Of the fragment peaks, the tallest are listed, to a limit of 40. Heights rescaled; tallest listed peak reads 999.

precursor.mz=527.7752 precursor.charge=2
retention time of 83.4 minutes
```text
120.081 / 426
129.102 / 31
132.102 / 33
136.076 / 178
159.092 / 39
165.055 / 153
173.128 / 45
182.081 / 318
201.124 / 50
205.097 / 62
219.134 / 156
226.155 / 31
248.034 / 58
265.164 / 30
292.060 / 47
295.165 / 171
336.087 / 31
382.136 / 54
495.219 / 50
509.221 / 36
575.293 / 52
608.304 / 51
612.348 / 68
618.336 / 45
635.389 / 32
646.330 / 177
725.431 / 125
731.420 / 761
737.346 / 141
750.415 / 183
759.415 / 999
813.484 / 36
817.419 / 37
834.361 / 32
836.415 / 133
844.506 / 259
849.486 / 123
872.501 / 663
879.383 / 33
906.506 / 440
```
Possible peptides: {"DEHILEVTV": "probable, 90%"}
Monoisotopic mass: 1053.5342 Da | Precursor error: +1.5 ppm | Intensity explained: 10% | Backbone bonds with an ion: 5 of 8 | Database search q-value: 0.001 | Observed mass: 1053.536 Da | Residues whose order the peaks leave open: D1-H3, T8-V9
Matched peaks:
```text
120.081 / 426 [none]
129.102 / 31 [none]
132.102 / 33 [none]
136.076 / 178 [none]
159.092 / 39 [none]
165.055 / 153 [none]
173.128 / 45 [none]
182.081 / 318 [none]
201.124 / 50 [y2-H2O]
205.097 / 62 [none]
219.134 / 156 [y2]
226.155 / 31 [none]
248.034 / 58 [none]
265.164 / 30 [none]
292.060 / 47 [none]
295.165 / 171 [none]
336.087 / 31 [none]
382.136 / 54 [b3]
495.219 / 50 [b4]
509.221 / 36 [none]
575.293 / 52 [none]
608.304 / 51 [b5]
612.348 / 68 [none]
618.336 / 45 [none]
635.389 / 32 [none]
646.330 / 177 [none]
725.431 / 125 [none]
731.420 / 761 [none]
737.346 / 141 [b6]
750.415 / 183 [none]
759.415 / 999 [none]
813.484 / 36 [none]
817.419 / 37 [none]
834.361 / 32 [none]
836.415 / 133 [b7]
844.506 / 259 [none]
849.486 / 123 [none]
872.501 / 663 [none]
879.383 / 33 [none]
906.506 / 440 [none]
```

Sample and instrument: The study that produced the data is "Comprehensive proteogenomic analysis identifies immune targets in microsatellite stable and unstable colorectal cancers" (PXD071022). The analysed material came from Homo sapiens. Recorded for this sample: material: primary tumor tissue (large intestine); clinical group: colorectal adenocarcinoma; extract: HLA class I peptides (W6/32 immunoprecipitation). There was no protease digestion in this experiment. Note that the instrument was Orbitrap Ascend.